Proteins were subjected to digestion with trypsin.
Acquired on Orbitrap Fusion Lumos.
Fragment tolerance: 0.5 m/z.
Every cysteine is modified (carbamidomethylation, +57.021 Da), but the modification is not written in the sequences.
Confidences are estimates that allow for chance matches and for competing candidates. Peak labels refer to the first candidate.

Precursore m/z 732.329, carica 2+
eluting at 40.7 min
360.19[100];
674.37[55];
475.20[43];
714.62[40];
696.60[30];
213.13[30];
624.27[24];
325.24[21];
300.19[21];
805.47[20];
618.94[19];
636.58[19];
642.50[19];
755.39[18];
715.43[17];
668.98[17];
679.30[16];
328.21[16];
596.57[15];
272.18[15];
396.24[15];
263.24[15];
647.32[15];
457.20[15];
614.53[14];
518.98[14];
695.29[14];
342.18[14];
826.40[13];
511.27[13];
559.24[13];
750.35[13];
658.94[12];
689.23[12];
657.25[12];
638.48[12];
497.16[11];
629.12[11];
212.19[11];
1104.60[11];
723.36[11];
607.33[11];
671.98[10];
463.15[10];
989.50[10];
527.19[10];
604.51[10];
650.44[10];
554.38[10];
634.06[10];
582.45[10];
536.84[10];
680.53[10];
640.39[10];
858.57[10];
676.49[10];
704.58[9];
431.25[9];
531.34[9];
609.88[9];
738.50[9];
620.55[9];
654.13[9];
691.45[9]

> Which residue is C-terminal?
E, that is, glutamate.

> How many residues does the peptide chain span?
The peptide has 12 residues.

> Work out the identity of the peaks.
360.19: y3 | 475.20: y4 | 624.27: b5-H2O | 300.19: b2 | 755.39: b6 | 272.18: a2 | 263.24: y2 | 457.20: y4-H2O | 342.18: y3-H2O | 826.40: b7 | 1104.60: b9 | 723.36: precursor-H2O 2+ | 989.50: b8 | 431.25: b3

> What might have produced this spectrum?
WLMPNLAYDPDE [very strong]